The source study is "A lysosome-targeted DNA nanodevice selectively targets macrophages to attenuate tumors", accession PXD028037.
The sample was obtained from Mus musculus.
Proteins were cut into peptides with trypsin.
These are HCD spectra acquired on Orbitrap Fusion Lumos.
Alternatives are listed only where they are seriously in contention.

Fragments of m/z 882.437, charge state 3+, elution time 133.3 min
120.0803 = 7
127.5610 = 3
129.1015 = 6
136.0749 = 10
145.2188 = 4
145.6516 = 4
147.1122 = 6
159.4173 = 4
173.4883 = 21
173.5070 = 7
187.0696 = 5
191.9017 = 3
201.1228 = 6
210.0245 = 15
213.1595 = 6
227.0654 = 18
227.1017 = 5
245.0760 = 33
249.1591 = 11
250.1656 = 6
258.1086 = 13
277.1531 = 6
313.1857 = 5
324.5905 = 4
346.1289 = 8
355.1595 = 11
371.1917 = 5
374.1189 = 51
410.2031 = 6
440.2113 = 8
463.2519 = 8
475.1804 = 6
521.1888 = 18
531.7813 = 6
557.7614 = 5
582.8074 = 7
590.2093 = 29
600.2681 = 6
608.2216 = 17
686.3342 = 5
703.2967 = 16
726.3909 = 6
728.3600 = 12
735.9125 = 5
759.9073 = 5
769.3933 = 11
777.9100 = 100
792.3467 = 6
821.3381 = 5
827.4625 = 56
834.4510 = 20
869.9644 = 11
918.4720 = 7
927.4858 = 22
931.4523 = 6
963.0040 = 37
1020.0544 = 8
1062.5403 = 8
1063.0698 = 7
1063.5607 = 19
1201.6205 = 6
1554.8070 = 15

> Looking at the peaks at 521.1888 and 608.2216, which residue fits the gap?
The spacing of 87.0328 matches serine (S), whose residue mass is 87.0320.

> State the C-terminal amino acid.
K (lysine).

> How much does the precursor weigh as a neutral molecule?
Neutral mass = 3 × (m/z − 1.00728) = 2644.289 Da.

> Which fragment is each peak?
147.1122: y1 +K
463.2519: y4 +TNT
827.4625: y8
1554.8070: y15
777.9100: y15^2
834.4510: y16^2 +L
869.9644: y17^2 +A
927.4858: y18^2 +D
963.0040: y19^2 +A
1063.0698: y21^2 +SL
245.0760: b2 +(ac)-SD
374.1189: b3 +E
521.1888: b4 +F
608.2216: b5 +S
792.3467: b7 +LA
129.1015: y1-H2O
769.3933: y15-NH3^2
918.4720: y18-H2O^2
227.0654: b2-H2O
590.2093: b5-H2O
703.2967: b6-H2O
346.1289: a3
187.0696: int(AD)
201.1228: int(SL)
227.1017: int(PE)
258.1086: int(EQ)
355.1595: int(PEQ)
371.1917: int(LADA)
120.0803: imm F

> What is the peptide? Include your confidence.
(ac)-SDEFSLADALPEQSSAKPPAVTNTK, 0.99

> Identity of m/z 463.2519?
m/z 463.2519 is due to y4, that is, the last 4 residues (TNTK), charge 1+.

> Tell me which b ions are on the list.
b2, b3, b4, b5 and b7.

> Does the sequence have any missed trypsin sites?
No missed sites.

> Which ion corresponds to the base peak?
m/z 777.9100 is identified as y15^2, representing the last 15 residues (PEQSSAKPPAVTNTK), charge 2+.